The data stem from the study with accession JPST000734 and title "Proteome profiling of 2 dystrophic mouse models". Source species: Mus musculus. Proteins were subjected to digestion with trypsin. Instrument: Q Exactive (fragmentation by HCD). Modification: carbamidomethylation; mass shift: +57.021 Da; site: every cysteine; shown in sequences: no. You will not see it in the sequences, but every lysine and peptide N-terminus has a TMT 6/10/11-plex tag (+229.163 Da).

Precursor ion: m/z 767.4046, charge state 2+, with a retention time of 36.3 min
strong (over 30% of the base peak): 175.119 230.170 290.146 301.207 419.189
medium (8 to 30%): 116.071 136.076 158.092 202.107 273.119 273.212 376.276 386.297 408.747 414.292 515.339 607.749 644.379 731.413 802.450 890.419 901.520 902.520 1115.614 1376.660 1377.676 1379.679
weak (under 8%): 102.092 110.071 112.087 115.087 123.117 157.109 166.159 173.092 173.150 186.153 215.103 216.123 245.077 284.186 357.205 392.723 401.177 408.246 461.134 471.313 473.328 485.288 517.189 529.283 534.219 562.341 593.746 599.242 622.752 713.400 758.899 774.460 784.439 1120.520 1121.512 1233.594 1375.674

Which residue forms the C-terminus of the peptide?
R (arginine).

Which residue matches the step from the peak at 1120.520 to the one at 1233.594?
A gap of 113.074 fits leucine or isoleucine (L/I), residue mass 113.084.

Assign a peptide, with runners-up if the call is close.
ALTESAVVDEDR
Confidence: 0.99

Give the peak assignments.
175.119 -> y1+ | 290.146 -> y2+ | 419.189 -> y3+ | 534.219 -> y4+ | 890.419 -> y8+ | 1120.520 -> y10+ | 1233.594 -> y11+ | 301.207 -> b1+ | 414.292 -> b2+ | 515.339 -> b3+ | 644.379 -> b4+ | 731.413 -> b5+ | 802.450 -> b6+ | 901.520 -> b7+ | 1115.614 -> b9+ | 157.109 -> y1-H2O+ | 158.092 -> y1-NH3+ | 273.119 -> y2-NH3+ | 401.177 -> y3-H2O+ | 517.189 -> y4-NH3+ | 713.400 -> b5-H2O+ | 784.439 -> b6-H2O+ | 273.212 -> a1+ | 386.297 -> a2+ | 774.460 -> a6+ | 215.103 -> internal VD | 245.077 -> internal DE | 112.087 -> imm R-NH3 | 230.170 -> cleaved tag | 902.520 -> b7+ isotope

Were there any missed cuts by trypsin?
It has none.

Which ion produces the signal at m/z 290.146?
m/z 290.146 = y2+; the last 2 residues (DR), charge 1+.

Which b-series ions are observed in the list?
b1, b2, b3, b4, b5, b6, b7 and b9.